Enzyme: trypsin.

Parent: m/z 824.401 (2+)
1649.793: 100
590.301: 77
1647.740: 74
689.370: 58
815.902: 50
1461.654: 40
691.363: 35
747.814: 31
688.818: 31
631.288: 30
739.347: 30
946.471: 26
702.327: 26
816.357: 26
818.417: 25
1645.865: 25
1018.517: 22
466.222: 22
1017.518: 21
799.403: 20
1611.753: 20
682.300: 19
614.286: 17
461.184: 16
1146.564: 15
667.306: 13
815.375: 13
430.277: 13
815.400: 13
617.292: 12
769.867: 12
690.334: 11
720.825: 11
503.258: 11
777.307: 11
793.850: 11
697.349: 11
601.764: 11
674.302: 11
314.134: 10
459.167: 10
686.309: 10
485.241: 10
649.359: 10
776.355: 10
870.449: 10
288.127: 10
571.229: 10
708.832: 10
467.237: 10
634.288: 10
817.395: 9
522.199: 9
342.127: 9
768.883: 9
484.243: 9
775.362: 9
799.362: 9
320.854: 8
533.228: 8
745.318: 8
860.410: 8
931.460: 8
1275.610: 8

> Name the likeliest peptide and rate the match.
  VATTEQ[Deamidated]AQEVC[Carbamidomethyl]AAIR - 0.99

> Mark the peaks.
y(4) (430.277); int TTEQ[Deamidated] (461.184); b(5)-H2O (484.243); y(5) (590.301); b(6) (631.288); y(12)²⁺ (688.818); y(6) (689.370); b(7) (702.327); y(13)²⁺ (739.347); parent-H2O²⁺ (815.400); parent-NH3²⁺ (815.902); y(7) (818.417); y(8) (946.471); y(9) (1017.518); y(9)+i (1018.517); y(10) (1146.564); y(11) (1275.610)